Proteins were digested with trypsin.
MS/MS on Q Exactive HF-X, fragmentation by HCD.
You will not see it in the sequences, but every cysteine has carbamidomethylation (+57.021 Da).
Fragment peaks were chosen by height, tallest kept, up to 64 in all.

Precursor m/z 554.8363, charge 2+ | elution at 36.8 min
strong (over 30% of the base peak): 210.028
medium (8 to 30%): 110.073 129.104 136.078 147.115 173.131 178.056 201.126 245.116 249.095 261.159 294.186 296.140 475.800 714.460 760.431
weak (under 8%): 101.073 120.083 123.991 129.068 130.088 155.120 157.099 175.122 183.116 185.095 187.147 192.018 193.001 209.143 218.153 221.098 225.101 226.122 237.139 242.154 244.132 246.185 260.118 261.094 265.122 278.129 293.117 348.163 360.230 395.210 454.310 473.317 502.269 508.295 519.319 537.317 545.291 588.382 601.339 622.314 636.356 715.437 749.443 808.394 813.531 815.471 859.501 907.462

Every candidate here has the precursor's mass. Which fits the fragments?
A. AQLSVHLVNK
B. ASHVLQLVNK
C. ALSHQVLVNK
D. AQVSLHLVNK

B fits best. Compare the matched b and y ions: 6 for A, 12 for B, 6 for C and 6 for D.

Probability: 99%
Peak annotations:
  147.12 y1
  261.16 y2
  360.23 y3
  473.32 y4
  714.46 y6
  813.53 y7
  475.80 y8++
  519.32 y9++
  296.14 b3
  395.21 b4
  508.30 b5
  636.36 b6
  749.44 b7
  129.10 y1-H2O
  130.09 y1-NH3
  244.13 y2-NH3
  278.13 b3-H2O
  454.31 VLQL internal
  101.07 imm(Q)
  110.07 imm(H)